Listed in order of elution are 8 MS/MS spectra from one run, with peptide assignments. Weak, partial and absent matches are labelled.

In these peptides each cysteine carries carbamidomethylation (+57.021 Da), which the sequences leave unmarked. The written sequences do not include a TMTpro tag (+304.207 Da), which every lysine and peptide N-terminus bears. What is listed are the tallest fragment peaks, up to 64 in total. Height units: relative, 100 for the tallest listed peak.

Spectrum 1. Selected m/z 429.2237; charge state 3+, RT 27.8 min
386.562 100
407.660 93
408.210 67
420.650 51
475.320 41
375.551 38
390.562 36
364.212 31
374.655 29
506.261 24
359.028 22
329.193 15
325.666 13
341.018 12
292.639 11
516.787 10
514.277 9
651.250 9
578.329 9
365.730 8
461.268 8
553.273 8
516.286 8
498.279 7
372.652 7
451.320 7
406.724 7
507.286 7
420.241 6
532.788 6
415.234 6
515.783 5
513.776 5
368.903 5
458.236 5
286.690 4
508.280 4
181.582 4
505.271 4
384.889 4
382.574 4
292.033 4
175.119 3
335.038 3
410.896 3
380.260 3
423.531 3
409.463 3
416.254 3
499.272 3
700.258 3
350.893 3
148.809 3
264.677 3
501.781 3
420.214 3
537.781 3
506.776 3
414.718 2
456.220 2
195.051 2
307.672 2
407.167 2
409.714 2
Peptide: SS[Phospho]LREPGR (0.50); else S[Phospho]SLREPGR (0.35)
Protein: Plakophilin-2 (Pkp2, Q9CQ73)
Fragment matches, assuming the first:
| m/z | ion |
|---|---|
| 175.119 | y1 |
| 329.193 | y3 |
| 458.236 | y4 |
| 307.672 | y5++ |
| 364.212 | y6++ |
| 414.718 | b4++ |
| 461.268 | b2-H3PO4 |
| 365.730 | b4-H3PO4++ |
| 507.286 | b7-H3PO4++ |

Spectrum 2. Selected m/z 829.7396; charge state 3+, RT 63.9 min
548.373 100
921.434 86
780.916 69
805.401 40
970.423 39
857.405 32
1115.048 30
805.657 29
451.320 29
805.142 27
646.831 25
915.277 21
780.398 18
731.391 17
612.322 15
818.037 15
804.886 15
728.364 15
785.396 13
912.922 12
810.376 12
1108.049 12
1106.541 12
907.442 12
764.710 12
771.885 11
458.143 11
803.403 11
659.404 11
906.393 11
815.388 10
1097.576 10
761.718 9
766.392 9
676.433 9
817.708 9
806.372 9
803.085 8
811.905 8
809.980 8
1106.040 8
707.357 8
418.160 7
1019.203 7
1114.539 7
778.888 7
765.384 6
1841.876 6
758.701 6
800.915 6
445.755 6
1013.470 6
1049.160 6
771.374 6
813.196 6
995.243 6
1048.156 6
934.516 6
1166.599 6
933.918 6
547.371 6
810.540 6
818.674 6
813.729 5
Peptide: SRVNEFGES[Phospho]YEEQPK (0.95)
Mass error: -0.2 ppm | Share of listed intensity explained: 40% | Backbone bonds with an ion: 7 of 14 | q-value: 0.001 | Protein: Lipid scramblase CLPTM1L (Clptm1l, Q8BXA5)
Fragment matches:
| m/z | ion |
|---|---|
| 451.320 | y1 |
| 548.373 | y2 |
| 676.433 | y3 |
| 934.516 | y5 |
| 1097.576 | y6 |
| 445.755 | b5++ |
| 612.322 | b8++ |
| 906.393 | b12++ |
| 970.423 | b13++ |
| 659.404 | y3-NH3 |
| 1166.599 | y7-H3PO4 |
| 646.831 | b9-H3PO4++ |
| 728.364 | b10-H3PO4++ |
| 857.405 | b12-H3PO4++ |
| 1841.876 | b13-H3PO4 |
| 921.434 | b13-H3PO4++ |

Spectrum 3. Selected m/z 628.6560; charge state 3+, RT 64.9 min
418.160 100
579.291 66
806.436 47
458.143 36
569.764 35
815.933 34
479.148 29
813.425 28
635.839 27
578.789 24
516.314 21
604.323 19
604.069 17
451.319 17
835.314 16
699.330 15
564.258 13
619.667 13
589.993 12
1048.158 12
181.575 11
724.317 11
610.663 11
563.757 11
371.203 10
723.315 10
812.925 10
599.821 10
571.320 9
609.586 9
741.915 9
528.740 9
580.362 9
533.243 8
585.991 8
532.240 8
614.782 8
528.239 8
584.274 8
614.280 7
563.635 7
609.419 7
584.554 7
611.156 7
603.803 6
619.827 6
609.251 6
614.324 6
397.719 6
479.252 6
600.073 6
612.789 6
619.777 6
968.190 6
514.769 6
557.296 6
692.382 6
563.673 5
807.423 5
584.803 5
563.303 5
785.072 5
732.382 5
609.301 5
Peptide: SS[Phospho]PSSPAVRDLVER (0.40); else S[Phospho]SPSSPAVRDLVER (0.25); else SSPS[Phospho]SPAVRDLVER (0.15)
Protein: Trafficking protein particle complex subunit 14 (Trappc14, Q3UTZ3)
Fragment matches, assuming the first:
| m/z | ion |
|---|---|
| 516.314 | y4 |
| 571.320 | y10++ |
| 614.324 | y5-NH3 |
| 732.382 | b5-H3PO4 |
| 635.839 | b10-H3PO4++ |
| 692.382 | b11-H3PO4++ |
| 741.915 | b12-H3PO4++ |
| 806.436 | b13-H3PO4++ |

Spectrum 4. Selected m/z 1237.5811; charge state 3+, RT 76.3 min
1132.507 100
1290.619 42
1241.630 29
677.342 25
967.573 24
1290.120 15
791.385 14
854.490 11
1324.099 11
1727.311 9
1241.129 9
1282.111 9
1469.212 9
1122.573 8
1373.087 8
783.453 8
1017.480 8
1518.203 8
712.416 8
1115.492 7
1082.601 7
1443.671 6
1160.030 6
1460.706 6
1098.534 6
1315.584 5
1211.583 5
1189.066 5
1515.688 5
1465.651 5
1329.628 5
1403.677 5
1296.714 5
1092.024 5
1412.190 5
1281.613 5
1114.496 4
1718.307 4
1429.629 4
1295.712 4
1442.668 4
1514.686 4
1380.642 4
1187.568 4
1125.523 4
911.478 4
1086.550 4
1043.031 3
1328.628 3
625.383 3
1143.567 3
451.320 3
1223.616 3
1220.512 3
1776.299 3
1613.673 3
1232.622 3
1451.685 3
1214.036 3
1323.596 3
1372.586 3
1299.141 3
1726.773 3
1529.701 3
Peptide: EQDNPEDPVNSPYSSRES[Phospho]NVDIAASSSK (0.35); else EQDNPEDPVNSPYSS[Phospho]RESNVDIAASSSK (0.30); else EQDNPEDPVNSPYS[Phospho]SRESNVDIAASSSK (0.25); else EQDNPEDPVNS[Phospho]PYSSRESNVDIAASSSK (0.05)
Protein: Glucose-6-phosphate exchanger SLC37A2 (Slc37a2, Q9WU81)
Fragment matches, assuming the first:
| m/z | ion |
|---|---|
| 451.320 | y1 |
| 625.383 | y3 |
| 712.416 | y4 |
| 783.453 | y5 |
| 854.490 | y6 |
| 967.573 | y7 |
| 1082.601 | y8 |
| 1295.712 | y10 |
| 1290.120 | y21++ |
| 677.342 | b3 |
| 791.385 | b4 |
| 1017.480 | b6 |
| 1132.507 | b7 |
| 1328.628 | b9 |
| 1442.668 | b10 |
| 1529.701 | b11 |
| 1372.586 | b21++ |
| 1241.129 | y21-H3PO4++ |
| 1281.613 | y21-NH3++ |
| 1451.685 | y24-H2O++ |
| 1114.496 | b7-H2O |
| 1323.596 | b21-H3PO4++ |
| 1282.111 | y21-NH3++ isotope |
| 1290.619 | y21++ isotope |
| 1296.714 | y10 isotope |
| 1329.628 | b9 isotope |
| 1373.087 | b21++ isotope |
| 1443.671 | b10 isotope |

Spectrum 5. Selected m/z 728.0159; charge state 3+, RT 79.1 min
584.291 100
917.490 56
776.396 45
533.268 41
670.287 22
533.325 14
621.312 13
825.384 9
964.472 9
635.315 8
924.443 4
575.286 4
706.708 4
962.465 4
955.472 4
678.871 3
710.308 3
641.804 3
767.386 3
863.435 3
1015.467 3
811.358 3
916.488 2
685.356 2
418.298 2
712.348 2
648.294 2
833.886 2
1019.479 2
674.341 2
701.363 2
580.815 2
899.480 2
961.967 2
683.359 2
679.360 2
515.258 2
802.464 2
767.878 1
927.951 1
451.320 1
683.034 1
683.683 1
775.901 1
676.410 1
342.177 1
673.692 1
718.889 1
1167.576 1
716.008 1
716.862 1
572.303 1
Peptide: IDS[Phospho]ISDSRLYDSSPSR (0.50); else IDSIS[Phospho]DSRLYDSSPSR (0.50)
Protein: Probable ribonuclease ZC3H12C (Zc3h12c, Q5DTV4)
Fragment matches, assuming the first:
| m/z | ion |
|---|---|
| 533.268 | y5 |
| 648.294 | y6 |
| 811.358 | y7 |
| 924.443 | y8 |
| 1167.576 | y10 |
| 584.291 | y10++ |
| 641.804 | y11++ |
| 418.298 | b1 |
| 533.325 | b2 |
| 1015.467 | b6 |
| 767.878 | b10++ |
| 825.384 | b11++ |
| 342.177 | y3-NH3 |
| 515.258 | y5-H2O |
| 575.286 | y10-H2O++ |
| 833.886 | y15-H3PO4++ |
| 802.464 | b5-H3PO4 |
| 917.490 | b6-H3PO4 |
| 580.815 | b8-H3PO4++ |
| 718.889 | b10-H3PO4++ |
| 776.396 | b11-H3PO4++ |
| 863.435 | b13-H3PO4++ |
| 955.472 | b15-H3PO4++ |

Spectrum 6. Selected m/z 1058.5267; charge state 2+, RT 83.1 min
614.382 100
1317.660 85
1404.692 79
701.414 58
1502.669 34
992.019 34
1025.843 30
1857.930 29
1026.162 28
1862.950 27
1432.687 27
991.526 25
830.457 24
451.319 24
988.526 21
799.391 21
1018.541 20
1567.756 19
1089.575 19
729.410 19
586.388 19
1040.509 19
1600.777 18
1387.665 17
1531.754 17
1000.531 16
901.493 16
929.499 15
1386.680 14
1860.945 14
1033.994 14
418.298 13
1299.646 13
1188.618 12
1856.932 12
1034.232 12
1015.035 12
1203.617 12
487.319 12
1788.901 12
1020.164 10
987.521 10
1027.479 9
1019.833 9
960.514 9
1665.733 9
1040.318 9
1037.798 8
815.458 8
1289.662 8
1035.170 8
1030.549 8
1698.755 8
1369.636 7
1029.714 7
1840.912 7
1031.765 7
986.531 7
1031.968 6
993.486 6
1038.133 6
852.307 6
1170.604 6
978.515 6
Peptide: LS[Phospho]VDNNTSATDYK (0.99)
Mass error: +0.3 ppm | Share of listed intensity explained: 61% | Backbone bonds with an ion: 12 of 12 | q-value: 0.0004 | Protein: Supervillin (Svil, Q8K4L3)
Fragment matches:
| m/z | ion |
|---|---|
| 451.319 | y1 |
| 614.382 | y2 |
| 729.410 | y3 |
| 830.457 | y4 |
| 901.493 | y5 |
| 988.526 | y6 |
| 1089.575 | y7 |
| 1203.617 | y8 |
| 1317.660 | y9 |
| 1432.687 | y10 |
| 1531.754 | y11 |
| 1698.755 | y12 |
| 418.298 | b1 |
| 799.391 | b4 |
| 1027.479 | b6 |
| 1502.669 | b11 |
| 1665.733 | b12 |
| 1299.646 | y9-H2O |
| 1600.777 | y12-H3PO4 |
| 487.319 | b2-H3PO4 |
| 586.388 | b3-H3PO4 |
| 701.414 | b4-H3PO4 |
| 815.458 | b5-H3PO4 |
| 929.499 | b6-H3PO4 |
| 1030.549 | b7-H3PO4 |
| 1188.618 | b9-H3PO4 |
| 1289.662 | b10-H3PO4 |
| 1369.636 | b10-H2O |
| 1404.692 | b11-H3PO4 |
| 1567.756 | b12-H3PO4 |

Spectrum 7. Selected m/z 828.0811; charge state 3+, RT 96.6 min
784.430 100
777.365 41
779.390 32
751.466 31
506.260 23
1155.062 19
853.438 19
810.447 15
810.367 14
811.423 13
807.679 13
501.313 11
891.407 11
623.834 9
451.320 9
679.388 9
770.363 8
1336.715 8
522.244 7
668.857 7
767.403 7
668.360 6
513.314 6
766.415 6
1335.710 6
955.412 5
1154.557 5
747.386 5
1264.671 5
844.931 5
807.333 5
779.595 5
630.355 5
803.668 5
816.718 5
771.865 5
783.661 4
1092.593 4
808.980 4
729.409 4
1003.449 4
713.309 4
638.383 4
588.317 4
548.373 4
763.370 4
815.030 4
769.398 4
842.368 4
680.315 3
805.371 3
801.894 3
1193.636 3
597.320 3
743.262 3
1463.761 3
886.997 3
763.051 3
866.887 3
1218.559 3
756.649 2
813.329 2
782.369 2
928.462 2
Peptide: VAYIPDETAAQQNPS[Phospho]PQLR (0.99)
Mass error: -0.4 ppm | Share of listed intensity explained: 24% | Backbone bonds with an ion: 11 of 18 | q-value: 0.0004 | Protein: Insulin-like growth factor 2 mRNA-binding protein 3 (Igf2bp3, Q9CPN8)
Fragment matches:
| m/z | ion |
|---|---|
| 513.314 | y4 |
| 680.315 | y5 |
| 777.365 | y6 |
| 891.407 | y7 |
| 1218.559 | y10 |
| 638.383 | b3 |
| 751.466 | b4 |
| 1092.593 | b7 |
| 1193.636 | b8 |
| 1264.671 | b9 |
| 1335.710 | b10 |
| 1463.761 | b11 |
| 679.388 | y6-H3PO4 |
| 1336.715 | b10 isotope |

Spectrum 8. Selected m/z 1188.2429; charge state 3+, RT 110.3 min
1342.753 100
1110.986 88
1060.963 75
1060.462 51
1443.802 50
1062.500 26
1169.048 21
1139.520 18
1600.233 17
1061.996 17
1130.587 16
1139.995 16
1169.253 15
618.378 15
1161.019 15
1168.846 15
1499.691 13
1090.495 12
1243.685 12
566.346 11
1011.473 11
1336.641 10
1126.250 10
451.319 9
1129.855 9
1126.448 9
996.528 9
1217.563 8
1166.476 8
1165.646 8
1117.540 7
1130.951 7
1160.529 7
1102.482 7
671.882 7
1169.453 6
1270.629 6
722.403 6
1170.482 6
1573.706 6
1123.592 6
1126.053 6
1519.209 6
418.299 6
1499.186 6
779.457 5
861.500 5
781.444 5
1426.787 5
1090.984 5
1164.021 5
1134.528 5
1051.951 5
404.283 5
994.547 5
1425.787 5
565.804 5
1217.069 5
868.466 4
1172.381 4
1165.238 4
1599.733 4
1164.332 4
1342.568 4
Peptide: LPADSENVLVTPS[Phospho]QDDQVEM[Oxidation]SQNVDK (0.85)
Mass error: +0.7 ppm | Share of listed intensity explained: 59% | Backbone bonds with an ion: 10 of 25 | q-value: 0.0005
Fragment matches:
| m/z | ion |
|---|---|
| 451.319 | y1 |
| 566.346 | y2 |
| 779.457 | y4 |
| 994.547 | y6 |
| 1270.629 | y8 |
| 1060.462 | y15++ |
| 1110.986 | y16++ |
| 1160.529 | y17++ |
| 1217.069 | y18++ |
| 418.299 | b1 |
| 1243.685 | b9 |
| 1342.753 | b10 |
| 1443.802 | b11 |
| 1011.473 | y15-H3PO4++ |
| 1051.951 | y15-NH3++ |
| 1061.996 | y16-H3PO4++ |
| 1102.482 | y16-NH3++ |
| 1425.787 | b11-H2O |
| 1426.787 | b11-NH3 |
| 1060.963 | y15++ isotope |
| 1062.500 | y16-H3PO4++ isotope |
| 1217.563 | y18++ isotope |

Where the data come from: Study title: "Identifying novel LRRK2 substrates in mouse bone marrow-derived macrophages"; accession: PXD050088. Organism of origin: Mus musculus. Sample conditions: material: bone marrow-derived macrophages. The sample was digested using trypsin. The spectra come from Orbitrap Eclipse, and fragmentation was by CID.